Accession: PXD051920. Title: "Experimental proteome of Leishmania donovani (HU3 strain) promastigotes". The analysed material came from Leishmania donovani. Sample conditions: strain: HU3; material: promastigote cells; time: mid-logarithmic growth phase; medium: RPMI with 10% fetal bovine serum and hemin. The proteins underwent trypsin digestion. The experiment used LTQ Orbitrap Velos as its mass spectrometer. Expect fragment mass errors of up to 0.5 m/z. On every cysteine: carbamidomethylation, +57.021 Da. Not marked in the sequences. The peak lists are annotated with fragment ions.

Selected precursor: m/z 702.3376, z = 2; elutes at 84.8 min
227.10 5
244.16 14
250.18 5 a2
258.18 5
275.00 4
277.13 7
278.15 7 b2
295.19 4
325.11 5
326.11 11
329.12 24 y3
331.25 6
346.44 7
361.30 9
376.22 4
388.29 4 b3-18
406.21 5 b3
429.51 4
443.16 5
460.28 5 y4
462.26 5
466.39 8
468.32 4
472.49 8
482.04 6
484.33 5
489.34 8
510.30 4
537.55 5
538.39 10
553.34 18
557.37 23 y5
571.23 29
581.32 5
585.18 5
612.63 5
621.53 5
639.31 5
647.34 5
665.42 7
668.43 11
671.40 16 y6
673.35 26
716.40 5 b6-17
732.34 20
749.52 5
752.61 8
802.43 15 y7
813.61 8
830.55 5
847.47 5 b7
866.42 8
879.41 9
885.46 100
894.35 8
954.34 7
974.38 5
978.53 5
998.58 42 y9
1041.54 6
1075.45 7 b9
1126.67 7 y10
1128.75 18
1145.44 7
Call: YNQPVMNPMPGR
Confidence in the match: 0.99
Theoretical neutral mass: 1402.6486 Da
Precursor mass error: +8.6 ppm
Neutral mass: 1402.661 Da
Order not shown by the fragments: Y1-N2, P4-V5, P10-R12